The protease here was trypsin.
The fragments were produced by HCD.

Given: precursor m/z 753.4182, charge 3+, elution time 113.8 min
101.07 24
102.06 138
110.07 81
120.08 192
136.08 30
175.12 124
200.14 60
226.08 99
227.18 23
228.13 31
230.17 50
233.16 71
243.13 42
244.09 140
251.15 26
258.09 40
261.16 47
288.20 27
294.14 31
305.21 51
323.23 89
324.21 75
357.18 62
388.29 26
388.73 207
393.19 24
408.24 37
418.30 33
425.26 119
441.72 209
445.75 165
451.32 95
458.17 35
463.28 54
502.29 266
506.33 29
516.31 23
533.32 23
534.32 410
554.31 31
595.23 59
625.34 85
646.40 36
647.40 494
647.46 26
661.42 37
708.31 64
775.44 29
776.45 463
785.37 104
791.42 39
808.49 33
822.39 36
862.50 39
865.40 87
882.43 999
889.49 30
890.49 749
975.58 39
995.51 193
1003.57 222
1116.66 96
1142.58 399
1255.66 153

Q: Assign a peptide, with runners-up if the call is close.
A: (+304.21)-GTALENLLFLPC(+57.02)AEHLR, probability 0.99

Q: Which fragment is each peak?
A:
y7: 882.43
b6: 890.49
b4: 647.40
b5: 776.45
b3: 534.32
y9: 1142.58
b7: 1003.57
y7^2: 441.72
y8: 995.51
F immonium: 120.08
y10: 1255.66
int(EN): 244.09
E immonium: 102.06
y1: 175.12
y3: 425.26
y6: 785.37
int(EN-H2O): 226.08
b8: 1116.66
y7-NH3: 865.40
y5: 625.34
H immonium: 110.07
int(LF-CO): 233.16
int(PC(+57.02)AEHL): 708.31
int(LEN): 357.18
int(NL-CO): 200.14
int(PC(+57.02)AEH): 595.23
b2: 463.28
intact tag: 305.21
int(LF): 261.16
int(LE): 243.13
int(PC(+57.02)): 258.09
a6: 862.50
a7: 975.58
y3-NH3: 408.24
int(PC(+57.02)AE): 458.17
int(NL): 228.13
y4: 554.31
a3: 506.33
y2: 288.20
int(HL): 251.15
y6^2: 393.19
b3-H2O: 516.31
int(LL): 227.18

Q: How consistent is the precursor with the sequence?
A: The theoretical value, m/z 753.4144, yields a relative error of +5.0 ppm.

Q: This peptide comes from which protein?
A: Fanconi anemia group M protein (FANCM, Q8IYD8, Homo sapiens), residues 1014 to 1030.

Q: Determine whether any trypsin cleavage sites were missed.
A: Zero.